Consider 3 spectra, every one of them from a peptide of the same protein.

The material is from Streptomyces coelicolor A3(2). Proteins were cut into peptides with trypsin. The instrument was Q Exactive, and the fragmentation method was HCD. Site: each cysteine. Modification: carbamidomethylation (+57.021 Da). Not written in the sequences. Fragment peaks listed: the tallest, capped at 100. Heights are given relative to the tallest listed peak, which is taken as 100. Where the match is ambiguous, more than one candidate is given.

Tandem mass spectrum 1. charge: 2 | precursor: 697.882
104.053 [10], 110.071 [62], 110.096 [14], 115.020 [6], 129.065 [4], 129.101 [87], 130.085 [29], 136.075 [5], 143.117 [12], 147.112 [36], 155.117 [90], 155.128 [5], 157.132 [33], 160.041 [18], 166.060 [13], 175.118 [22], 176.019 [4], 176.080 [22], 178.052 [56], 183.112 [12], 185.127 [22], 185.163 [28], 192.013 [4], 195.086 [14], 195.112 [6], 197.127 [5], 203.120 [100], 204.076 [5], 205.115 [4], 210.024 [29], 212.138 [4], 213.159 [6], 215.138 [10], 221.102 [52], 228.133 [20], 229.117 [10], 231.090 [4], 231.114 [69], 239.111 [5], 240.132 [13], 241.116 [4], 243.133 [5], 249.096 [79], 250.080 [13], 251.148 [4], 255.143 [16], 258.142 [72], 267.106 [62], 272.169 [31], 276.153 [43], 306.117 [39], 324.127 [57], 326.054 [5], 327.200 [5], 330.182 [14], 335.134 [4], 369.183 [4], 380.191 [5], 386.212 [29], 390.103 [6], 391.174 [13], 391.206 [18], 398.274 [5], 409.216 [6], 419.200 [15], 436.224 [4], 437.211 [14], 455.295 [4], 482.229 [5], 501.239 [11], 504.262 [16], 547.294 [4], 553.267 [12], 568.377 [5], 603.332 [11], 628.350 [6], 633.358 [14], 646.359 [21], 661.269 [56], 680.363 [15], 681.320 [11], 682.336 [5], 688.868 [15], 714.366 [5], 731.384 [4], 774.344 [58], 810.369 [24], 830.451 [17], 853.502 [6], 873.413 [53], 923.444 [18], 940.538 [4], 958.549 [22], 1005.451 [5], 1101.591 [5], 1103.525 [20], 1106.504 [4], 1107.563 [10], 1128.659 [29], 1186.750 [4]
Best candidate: EHGIKVQVLDEK [99%]
Fragment matches:
- imm. H, 110.071
- y1-H2O, 129.101
- y1-NH3, 130.085
- y1, 147.112
- a2, 239.111
- b2-H2O, 249.096
- y2-H2O, 258.142
- b2, 267.106
- y2, 276.153
- b3-H2O, 306.117
- b3, 324.127
- int(VQV), 327.200
- int(GIKV), 398.274
- a4, 409.216
- b4-H2O, 419.200
- b4, 437.211
- int(KVQV), 455.295
- y4, 504.262
- b5-H2O, 547.294
- y5, 603.332
- y11++, 633.358
- b6-H2O, 646.359
- precursor-H2O++, 688.868
- y6-NH3, 714.366
- y6, 731.384
- y7, 830.451
- y8-H2O, 940.538
- y8, 958.549
- b10-H2O, 1101.591
- y10, 1128.659

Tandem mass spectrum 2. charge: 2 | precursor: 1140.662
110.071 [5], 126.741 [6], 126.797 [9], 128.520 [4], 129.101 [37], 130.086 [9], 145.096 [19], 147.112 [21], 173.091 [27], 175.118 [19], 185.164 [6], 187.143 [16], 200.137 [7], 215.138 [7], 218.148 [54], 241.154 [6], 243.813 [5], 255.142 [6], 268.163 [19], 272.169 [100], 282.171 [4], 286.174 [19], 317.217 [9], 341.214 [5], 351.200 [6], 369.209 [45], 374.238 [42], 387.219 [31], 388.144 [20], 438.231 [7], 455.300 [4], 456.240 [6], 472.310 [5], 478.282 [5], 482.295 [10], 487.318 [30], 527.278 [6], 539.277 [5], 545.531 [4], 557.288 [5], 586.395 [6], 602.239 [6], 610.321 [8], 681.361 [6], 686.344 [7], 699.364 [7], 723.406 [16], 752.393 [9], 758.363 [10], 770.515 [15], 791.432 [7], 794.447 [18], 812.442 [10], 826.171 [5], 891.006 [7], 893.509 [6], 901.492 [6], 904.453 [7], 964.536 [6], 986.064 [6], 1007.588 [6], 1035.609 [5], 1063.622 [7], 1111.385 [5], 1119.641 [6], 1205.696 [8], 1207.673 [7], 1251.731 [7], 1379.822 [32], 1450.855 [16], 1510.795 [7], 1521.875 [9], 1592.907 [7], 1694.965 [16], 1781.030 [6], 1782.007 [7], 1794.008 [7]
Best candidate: TALTLSTAAAPGLRADAIVIGVAK [99%]
Fragment matches:
- y1-H2O, 129.101
- y1-NH3, 130.086
- a2, 145.096
- y1, 147.112
- b2, 173.091
- int(LT-CO), 187.143
- y2-H2O, 200.137
- int(LT), 215.138
- y2, 218.148
- b3-H2O, 268.163
- b3, 286.174
- y3, 317.217
- int(IGVA), 341.214
- b4-H2O, 369.209
- y4, 374.238
- b4, 387.219
- b5-H2O, 482.295
- y5, 487.318
- y6, 586.395
- y8, 770.515
- b17++, 791.432
- b9-H2O, 812.442
- y19++, 891.006
- b10, 901.492
- y14, 1379.822
- y15, 1450.855
- b16, 1510.795
- y16, 1521.875
- y17, 1592.907
- b18, 1694.965
- y19, 1781.030
- b19, 1794.008

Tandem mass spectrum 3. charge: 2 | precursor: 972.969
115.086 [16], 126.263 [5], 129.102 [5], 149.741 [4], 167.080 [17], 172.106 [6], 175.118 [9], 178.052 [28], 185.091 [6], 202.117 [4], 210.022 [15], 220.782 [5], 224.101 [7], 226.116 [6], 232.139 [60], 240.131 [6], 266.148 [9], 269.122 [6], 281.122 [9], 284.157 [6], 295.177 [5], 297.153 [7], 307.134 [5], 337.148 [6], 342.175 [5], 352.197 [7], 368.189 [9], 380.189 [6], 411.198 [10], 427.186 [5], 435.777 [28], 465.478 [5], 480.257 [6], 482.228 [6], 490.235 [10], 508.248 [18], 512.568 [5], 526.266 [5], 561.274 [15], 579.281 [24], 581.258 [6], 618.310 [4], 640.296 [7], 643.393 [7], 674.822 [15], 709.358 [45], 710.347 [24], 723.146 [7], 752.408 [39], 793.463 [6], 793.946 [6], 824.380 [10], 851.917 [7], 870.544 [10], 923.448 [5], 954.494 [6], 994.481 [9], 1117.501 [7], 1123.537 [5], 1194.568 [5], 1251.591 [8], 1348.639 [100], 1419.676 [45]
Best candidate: GAGGPSVAPGAEAVDKAYDGR [99%]
Fragment matches:
- int(PS-H2O), 167.080
- y1, 175.118
- int(PS), 185.091
- int(APG), 226.116
- y2, 232.139
- int(PSV-H2O), 266.148
- int(PSV), 284.157
- int(APGA), 297.153
- b6, 427.186
- b7-H2O, 508.248
- b7, 526.266
- b8-H2O, 579.281
- y5, 581.258
- y13++, 674.822
- y6, 709.358
- y14++, 710.347
- y7, 824.380
- y17++, 851.917
- y8, 923.448
- y9, 994.481
- y10, 1123.537
- y11, 1194.568
- y12, 1251.591
- y13, 1348.639
- y14, 1419.676

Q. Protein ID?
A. Probable cytosol aminopeptidase (pepA, Q9S2Q7).

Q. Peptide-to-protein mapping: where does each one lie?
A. TALTLSTAAAPGLRADAIVIGVAK (2-25), GAGGPSVAPGAEAVDKAYDGR (26-46), EHGIKVQVLDEK (226-237).

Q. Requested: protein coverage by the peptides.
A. The peptides include 57 of the 517 residues of the protein (11%).